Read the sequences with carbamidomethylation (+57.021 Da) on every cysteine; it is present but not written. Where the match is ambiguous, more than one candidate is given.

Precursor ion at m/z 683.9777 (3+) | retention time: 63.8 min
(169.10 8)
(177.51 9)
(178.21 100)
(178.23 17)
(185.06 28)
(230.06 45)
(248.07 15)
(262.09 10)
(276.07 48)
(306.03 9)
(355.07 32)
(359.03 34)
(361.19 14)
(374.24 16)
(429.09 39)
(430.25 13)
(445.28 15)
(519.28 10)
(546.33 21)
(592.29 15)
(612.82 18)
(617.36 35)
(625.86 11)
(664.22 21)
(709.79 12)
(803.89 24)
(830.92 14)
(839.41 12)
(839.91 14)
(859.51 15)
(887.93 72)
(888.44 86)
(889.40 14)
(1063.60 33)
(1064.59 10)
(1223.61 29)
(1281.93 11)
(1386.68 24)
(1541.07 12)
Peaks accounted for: 374.24 -> y4; 445.28 -> y5; 546.33 -> y6; 617.36 -> y7; 859.51 -> y8; 430.25 -> y8²⁺; 1063.60 -> y10; 1223.61 -> y11; 1386.68 -> y12; 803.89 -> y14²⁺; 839.41 -> y15²⁺; 887.93 -> y16²⁺; 592.29 -> y16³⁺; 276.07 -> b2; 248.07 -> a2; 839.91 -> y15²⁺ 13C; 888.44 -> y16²⁺ 13C
Best hit: CDPAGYYCGFK(+114.04)ATAAGVK (very high)
Modifications: a diglycine remnant of ubiquitin on K11
Chemical formula: C89H132N24O28S2
Matched intensity: 50%
Protein: Proteasome subunit alpha type-6 (PSMA6, P60900)
Measured neutral mass: 2048.911 Da
Order taken from the database: C1-D2, G5-Y6, G9-F10, A15-K18

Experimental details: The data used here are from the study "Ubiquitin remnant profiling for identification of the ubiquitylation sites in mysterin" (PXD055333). The origin of the sample is Homo sapiens. Conditions of this sample: strain: HEK293T; material: cells; genotype: mysterin wild type overexpression; extract: K-ε-GG ubiquitin remnant peptide enrichment. Digested with trypsin. Spectra were acquired by HCD fragmentation; the instrument was Orbitrap Fusion Lumos.